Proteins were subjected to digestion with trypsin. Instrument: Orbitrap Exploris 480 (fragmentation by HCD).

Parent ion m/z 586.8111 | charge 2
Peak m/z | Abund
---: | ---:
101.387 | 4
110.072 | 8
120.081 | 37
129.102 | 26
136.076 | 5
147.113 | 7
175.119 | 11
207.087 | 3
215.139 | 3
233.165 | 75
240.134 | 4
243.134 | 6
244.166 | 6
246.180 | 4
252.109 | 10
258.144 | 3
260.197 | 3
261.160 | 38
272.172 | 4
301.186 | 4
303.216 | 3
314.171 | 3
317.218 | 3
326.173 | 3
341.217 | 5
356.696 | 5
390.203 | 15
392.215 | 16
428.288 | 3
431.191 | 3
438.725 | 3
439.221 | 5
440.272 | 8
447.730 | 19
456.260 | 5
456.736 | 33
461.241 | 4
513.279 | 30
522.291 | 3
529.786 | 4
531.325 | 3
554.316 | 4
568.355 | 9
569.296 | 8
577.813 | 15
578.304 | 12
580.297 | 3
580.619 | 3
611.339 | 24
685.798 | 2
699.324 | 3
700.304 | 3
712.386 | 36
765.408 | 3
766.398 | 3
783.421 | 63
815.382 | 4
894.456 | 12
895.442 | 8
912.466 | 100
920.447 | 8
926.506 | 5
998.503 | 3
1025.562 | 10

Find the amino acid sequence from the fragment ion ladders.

In neutral form, the 2+ precursor at m/z 586.8111 has a mass of 1171.608 Da.

y-ion ladder, read starting at the C-terminus, from H2O plus a proton (19.018):
y1 175.119: +156.101 = R
y2 303.216: +128.097 = K
y3 440.272: +137.056 = H
y4 554.316: +114.044 = N
y5 611.339: +57.023 = G
y6 712.386: +101.047 = T
y7 783.421: +71.035 = A
y8 912.466: +129.045 = E
y9 1025.562: +113.096 = L/I
Remaining mass between the last y ion and MH+: 147.05 = F

b-ion series, N-terminus onward, starting at 1.007 (a proton):
b2 261.160: +260.153 = a gap (could be F + L/I, in either order)
b3 390.203: +129.043 = E
b4 461.241: +71.038 = A
b? 998.503: +537.262 = a stretch that the mass alone does not identify
The whole peptide (MH+ - H2O) lies 156.10 above the last b ion, matching R

Calculated mass 1171.610 Da; matched peptide FLEATGNHKR. Note that the steps do not separate L from I.

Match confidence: 99%
Fragment matches: 110.072: Imm-H; 120.081: Imm-F; 175.119: y1; 215.139: internal LE-CO; 233.165: a2; 243.134: internal LE; 252.109: internal NH; 261.160: b2; 303.216: y2; 314.171: internal LEA; 356.696: y6^2+; 390.203: b3; 392.215: y7^2+; 440.272: y3; 447.730: y8-H2O^2+; 456.736: y8^2+; 461.241: b4; 513.279: y9^2+; 554.316: y4; 577.813: parent-H2O^2+; 578.304: parent-NH3^2+; 611.339: y5; 712.386: y6; 765.408: y7-H2O; 766.398: y7-NH3; 783.421: y7; 894.456: y8-H2O; 895.442: y8-NH3; 912.466: y8; 998.503: b9; 1025.562: y9